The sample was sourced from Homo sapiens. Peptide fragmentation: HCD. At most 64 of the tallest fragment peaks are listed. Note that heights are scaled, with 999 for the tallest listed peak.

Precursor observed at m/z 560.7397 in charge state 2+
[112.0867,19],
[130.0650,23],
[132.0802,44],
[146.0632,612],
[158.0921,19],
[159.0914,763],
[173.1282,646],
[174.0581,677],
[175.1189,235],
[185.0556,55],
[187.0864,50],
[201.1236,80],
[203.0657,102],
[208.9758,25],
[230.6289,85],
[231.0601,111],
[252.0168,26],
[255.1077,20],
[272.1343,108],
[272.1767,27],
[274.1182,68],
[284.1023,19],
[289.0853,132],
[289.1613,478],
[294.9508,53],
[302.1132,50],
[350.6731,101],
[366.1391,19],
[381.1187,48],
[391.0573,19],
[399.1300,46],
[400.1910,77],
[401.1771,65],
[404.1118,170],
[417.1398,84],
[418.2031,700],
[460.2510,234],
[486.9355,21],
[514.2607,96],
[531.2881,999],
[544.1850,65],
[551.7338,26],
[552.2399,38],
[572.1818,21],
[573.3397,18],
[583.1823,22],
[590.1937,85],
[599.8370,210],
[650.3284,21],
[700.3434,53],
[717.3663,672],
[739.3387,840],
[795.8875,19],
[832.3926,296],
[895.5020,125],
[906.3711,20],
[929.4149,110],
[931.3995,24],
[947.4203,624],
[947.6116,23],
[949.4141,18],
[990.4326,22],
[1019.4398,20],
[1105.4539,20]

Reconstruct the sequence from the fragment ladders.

Taking the precursor at m/z 560.7397 with its charge of 2+, we get a neutral mass of 1119.465 Da.

y-ion ladder, read starting at the C-terminus, from H2O plus a proton (19.018):
y1 175.1189: +156.1011 = R
y2 289.1613: +114.0424 = N
y3 418.2031: +129.0418 = E
y4 531.2881: +113.0850 = L/I
y5 717.3663: +186.0782 = W
y6 832.3926: +115.0263 = D
y7 947.4203: +115.0277 = D
From the final y ion to the full peptide (MH+): 173.05 = M with the terminal +42.01

Start at 1.007 (a proton) and follow the b series from the N-terminus:
b1 174.0581: +173.0508 = M with the terminal +42.01
b2 289.0853: +115.0272 = D
b3 404.1118: +115.0265 = D
b4 590.1937: +186.0819 = W

Peptide: (+42.01)-MDDWLENR | calculated mass: 1119.466 Da. The ladders do not distinguish L from I.

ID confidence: 0.99
Annotation: 175.1189 = y1 | 289.1613 = y2 | 418.2031 = y3 | 531.2881 = y4 | 717.3663 = y5 | 832.3926 = y6 | 947.4203 = y7 | 174.0581 = b1 | 289.0853 = b2 | 404.1118 = b3 | 590.1937 = b4 | 158.0921 = y1-NH3 | 272.1343 = y2-NH3 | 400.1910 = y3-H2O | 401.1771 = y3-NH3 | 514.2607 = y4-NH3 | 700.3434 = y5-NH3 | 350.6731 = y5-NH3++ | 929.4149 = y7-H2O | 572.1818 = b4-H2O | 146.0632 = a1 | 551.7338 = parent-H2O++ | 203.0657 = internal DD-CO | 231.0601 = internal DD | 274.1182 = internal DW-CO | 302.1132 = internal DW | 417.1398 = internal DDW | 112.0867 = imm. R-NH3 | 159.0914 = imm. W